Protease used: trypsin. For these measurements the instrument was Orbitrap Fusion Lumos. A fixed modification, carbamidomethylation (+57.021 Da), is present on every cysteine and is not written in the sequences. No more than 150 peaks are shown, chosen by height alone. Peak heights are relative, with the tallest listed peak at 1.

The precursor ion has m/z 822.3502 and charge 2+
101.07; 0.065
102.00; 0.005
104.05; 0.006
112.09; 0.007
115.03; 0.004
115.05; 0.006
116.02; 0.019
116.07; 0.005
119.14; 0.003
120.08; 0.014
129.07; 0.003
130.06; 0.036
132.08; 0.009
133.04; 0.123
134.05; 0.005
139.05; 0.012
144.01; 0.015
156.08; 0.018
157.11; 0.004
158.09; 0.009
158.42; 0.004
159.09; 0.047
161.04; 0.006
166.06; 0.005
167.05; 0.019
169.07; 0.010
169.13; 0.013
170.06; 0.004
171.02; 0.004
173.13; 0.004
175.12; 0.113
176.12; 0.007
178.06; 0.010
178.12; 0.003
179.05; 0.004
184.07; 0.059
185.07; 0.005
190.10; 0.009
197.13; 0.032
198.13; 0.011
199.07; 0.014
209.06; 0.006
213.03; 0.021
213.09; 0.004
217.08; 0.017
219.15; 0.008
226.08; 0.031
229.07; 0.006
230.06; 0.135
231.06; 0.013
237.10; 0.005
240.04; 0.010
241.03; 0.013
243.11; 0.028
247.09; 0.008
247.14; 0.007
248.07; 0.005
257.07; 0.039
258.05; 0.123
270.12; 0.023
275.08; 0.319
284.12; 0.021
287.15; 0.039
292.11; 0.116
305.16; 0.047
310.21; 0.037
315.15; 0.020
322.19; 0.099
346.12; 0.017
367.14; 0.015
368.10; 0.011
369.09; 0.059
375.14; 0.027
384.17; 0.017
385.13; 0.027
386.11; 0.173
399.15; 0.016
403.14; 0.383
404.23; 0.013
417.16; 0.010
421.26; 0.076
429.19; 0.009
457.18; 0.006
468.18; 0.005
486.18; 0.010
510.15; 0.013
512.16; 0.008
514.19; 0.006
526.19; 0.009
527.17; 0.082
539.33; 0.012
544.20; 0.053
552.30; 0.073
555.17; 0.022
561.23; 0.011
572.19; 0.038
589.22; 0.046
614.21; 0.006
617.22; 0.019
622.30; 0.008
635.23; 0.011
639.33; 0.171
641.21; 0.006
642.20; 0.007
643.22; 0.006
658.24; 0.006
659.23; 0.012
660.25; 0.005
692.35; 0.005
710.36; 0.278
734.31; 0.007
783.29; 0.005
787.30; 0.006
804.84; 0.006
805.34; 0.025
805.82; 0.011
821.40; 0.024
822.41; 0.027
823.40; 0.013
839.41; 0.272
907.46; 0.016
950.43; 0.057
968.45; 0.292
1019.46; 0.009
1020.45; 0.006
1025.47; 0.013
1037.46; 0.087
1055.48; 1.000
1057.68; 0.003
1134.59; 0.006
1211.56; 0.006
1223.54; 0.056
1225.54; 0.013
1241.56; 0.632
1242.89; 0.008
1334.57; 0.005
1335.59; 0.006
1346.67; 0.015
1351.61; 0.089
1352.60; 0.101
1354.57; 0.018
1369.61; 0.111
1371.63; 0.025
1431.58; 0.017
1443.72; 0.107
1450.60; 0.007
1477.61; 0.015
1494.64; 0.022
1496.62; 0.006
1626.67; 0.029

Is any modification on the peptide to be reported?
The answer is no.

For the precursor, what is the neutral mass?
1642.686 Da, calculated as (m/z − 1.00728) × 2.

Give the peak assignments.
ion	m/z
imm. Q	101.07
imm. M	104.05
imm. R-NH3	112.09
imm. F	120.08
a1	133.04
a1 isotope	134.05
y1-H2O	157.11
y1-NH3	158.09
imm. W	159.09
y1	175.12
y1 isotope	176.12
internal-SE-H2O	199.07
internal-SE	217.08
internal-VF-CO	219.15
internal-NQ	243.11
a2	247.09
internal-VF	247.14
b2-H2O	257.07
b2-NH3	258.05
b2	275.08
internal-QW-CO	287.15
y2-NH3	305.16
internal-QW	315.15
y2	322.19
internal-SEE	346.12
a3	375.14
b3-H2O	385.13
b3-NH3	386.11
b3	403.14
y3-NH3	404.23
internal-SEEA	417.16
y3	421.26
internal-NQW	429.19
y4	552.30
b4-NH3	572.19
b4	589.22
y5-NH3	622.30
y5	639.33
b5-H2O	658.24
b5-NH3	659.23
y6	710.36
y7	839.41
y8-H2O	950.43
y8	968.45
y9-H2O	1037.46
y9	1055.48
y10-H2O	1223.54
y10	1241.56
y11-H2O	1351.61
y11-NH3	1352.60
y11	1369.61

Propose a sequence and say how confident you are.
CNQWSEEASMVFR 99%